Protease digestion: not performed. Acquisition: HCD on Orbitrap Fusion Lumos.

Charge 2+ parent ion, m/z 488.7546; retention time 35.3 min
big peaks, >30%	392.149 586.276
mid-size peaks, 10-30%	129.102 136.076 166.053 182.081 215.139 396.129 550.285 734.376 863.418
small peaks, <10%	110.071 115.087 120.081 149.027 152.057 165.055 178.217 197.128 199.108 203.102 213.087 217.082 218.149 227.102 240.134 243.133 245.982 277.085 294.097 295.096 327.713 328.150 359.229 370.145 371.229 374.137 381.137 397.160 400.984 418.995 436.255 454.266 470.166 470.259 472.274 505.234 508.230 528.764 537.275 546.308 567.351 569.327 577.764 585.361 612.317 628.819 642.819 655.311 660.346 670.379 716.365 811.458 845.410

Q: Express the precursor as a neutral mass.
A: The neutral mass is 975.495 Da, from (m/z − 1.00728) × 2.

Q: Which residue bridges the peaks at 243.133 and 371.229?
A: Gap: 128.096 | Match: lysine (K) | Residue mass: 128.095

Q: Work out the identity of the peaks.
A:
166.053 y1
215.139 a2
243.133 b2
277.085 y2-H2O
295.096 y2
328.150 y3-CH4SO
371.229 b3
374.137 y3-H2O
392.149 y3
454.266 b4-H2O
472.274 b4
505.234 y4
567.351 b5-H2O
585.361 b5
670.379 y6-CH4SO
716.365 y6-H2O
734.376 y6
811.458 b7
845.410 y7-H2O
863.418 y7

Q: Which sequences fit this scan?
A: LEKTLPEM(ox)
Certainty: 0.99